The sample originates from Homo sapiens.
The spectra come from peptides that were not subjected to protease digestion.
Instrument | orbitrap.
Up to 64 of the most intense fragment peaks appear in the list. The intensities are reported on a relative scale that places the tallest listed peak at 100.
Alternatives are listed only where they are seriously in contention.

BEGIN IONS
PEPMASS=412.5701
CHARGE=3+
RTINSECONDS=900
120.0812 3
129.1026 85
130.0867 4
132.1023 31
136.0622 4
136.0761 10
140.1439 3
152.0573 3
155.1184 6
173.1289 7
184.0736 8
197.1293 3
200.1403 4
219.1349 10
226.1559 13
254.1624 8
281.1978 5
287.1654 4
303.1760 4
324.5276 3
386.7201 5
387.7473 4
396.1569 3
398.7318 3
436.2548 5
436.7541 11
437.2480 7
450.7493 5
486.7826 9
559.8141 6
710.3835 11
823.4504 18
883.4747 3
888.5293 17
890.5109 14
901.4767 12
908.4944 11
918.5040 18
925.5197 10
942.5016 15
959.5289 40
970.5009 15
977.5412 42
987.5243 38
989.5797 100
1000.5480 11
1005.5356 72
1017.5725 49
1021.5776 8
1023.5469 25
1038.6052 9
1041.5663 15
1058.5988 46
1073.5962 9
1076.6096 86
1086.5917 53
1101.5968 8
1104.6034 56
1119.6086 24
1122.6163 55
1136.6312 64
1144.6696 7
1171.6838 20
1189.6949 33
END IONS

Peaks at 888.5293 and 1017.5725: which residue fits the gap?
The residue matching the gap of 129.0432 is glutamate (E), residue mass 129.0426.

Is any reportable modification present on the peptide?
No, nothing to report.

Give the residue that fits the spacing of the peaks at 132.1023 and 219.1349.
The match is serine (S): gap 87.0326, residue mass 87.0320.

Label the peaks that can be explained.
132.1023 y1
219.1349 y2
883.4747 y7
1136.6312 y9
197.1293 b2
387.7473 b6++
888.5293 b7
1017.5725 b8
1104.6034 b9
1119.6086 y9-NH3
559.8141 y9-H2O++
436.2548 b7-NH3++
1000.5480 b8-NH3
1086.5917 b9-H2O
989.5797 a8
1076.6096 a9

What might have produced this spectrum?
VPRHRKNESL (secure)

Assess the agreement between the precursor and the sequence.
The computed m/z is 412.5704; the error is therefore -0.8 ppm.

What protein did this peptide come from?
Embigin (EMB, Q6PCB8), residues 316 to 325.

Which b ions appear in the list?
b2, b6, b7, b8 and b9.

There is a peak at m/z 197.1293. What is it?
Assignment for m/z 197.1293: b2, i.e. the first 2 residues (VP), charge 1+.